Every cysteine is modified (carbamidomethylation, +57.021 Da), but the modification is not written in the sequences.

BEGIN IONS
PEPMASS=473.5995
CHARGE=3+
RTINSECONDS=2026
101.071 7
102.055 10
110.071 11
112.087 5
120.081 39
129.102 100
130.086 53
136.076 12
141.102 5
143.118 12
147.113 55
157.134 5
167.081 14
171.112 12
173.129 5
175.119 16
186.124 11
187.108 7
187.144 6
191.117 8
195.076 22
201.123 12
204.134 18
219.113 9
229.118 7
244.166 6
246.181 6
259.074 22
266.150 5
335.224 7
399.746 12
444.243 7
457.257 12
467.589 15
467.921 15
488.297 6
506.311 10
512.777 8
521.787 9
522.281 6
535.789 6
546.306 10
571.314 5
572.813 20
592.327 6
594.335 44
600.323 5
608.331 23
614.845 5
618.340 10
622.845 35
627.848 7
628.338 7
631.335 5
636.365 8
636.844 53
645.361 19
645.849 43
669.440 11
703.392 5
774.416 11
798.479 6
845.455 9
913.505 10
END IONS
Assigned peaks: 147.113 -> y1 +K, 204.134 -> y2 +G, 636.365 -> y13++, 219.113 -> b2 +FA, 488.297 -> b4 +IR, 444.243 -> b8++, 572.813 -> b11++ +TVG, 608.331 -> b12++ +A, 636.844 -> b13++ +G, 129.102 -> y1-H2O, 130.086 -> y1-NH3, 186.124 -> y2-H2O, 187.108 -> y2-NH3, 592.327 -> y12-NH3++, 535.789 -> b10-NH3++, 191.117 -> a2, 467.921 -> precursor-NH3+++, 102.055 -> immonium E, 112.087 -> immonium R-NH3, 120.081 -> immonium F
Rank 1: FAIREGGRTVGAGK
Confidence in the match: 99%
Modified residues: none
Formula: C61H103N21O18
Precursor error: -1.6 ppm
Matched intensity: 47%
Bond coverage: 7 of 13
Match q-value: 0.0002
Measured neutral mass: 1417.777 Da
Residues the ladder does not order: I3-R4, E5-R8, T9-G11

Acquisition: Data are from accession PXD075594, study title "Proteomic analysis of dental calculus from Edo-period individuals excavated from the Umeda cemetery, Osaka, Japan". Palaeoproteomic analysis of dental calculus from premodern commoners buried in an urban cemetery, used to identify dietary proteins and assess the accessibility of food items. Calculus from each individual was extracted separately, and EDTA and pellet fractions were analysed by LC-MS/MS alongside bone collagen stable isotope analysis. Experimental condition: organism: Homo sapiens; material: dental calculus (archaeological). The digest was prepared with trypsin. The instrument was Q Exactive Plus, and the fragmentation method was HCD.